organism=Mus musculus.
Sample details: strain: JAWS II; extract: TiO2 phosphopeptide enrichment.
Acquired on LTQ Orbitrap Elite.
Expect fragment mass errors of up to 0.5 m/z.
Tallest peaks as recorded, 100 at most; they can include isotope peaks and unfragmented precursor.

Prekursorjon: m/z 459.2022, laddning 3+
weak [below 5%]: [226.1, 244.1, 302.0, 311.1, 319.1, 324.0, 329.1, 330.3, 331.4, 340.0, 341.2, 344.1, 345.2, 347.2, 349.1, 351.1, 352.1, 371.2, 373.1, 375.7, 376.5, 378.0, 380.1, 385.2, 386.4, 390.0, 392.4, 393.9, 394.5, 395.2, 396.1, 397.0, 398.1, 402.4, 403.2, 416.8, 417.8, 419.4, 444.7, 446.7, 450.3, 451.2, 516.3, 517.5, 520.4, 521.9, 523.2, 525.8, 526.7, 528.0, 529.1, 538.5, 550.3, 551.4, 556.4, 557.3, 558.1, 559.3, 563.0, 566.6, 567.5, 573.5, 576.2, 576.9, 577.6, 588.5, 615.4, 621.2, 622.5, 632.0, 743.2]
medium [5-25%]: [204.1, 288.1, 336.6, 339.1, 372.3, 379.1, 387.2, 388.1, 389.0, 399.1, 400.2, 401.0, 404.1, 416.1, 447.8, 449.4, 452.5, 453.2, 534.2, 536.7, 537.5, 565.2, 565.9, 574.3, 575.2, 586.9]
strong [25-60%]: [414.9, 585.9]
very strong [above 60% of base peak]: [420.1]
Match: M[Oxidation]GELRATETS[Phospho]GK - possible / M[Oxidation]GELRAT[Phospho]ETSGK - unlikely / M[Oxidation]GELRATET[Phospho]SGK - unlikely
Positional isomers that this scan does not fully resolve.
Observed mass: 1374.585 Da
Fragment annotation for the leading candidate:
  204.1 y2
  371.2 y3
  388.1 b7(2+)
  585.9 y10(2+)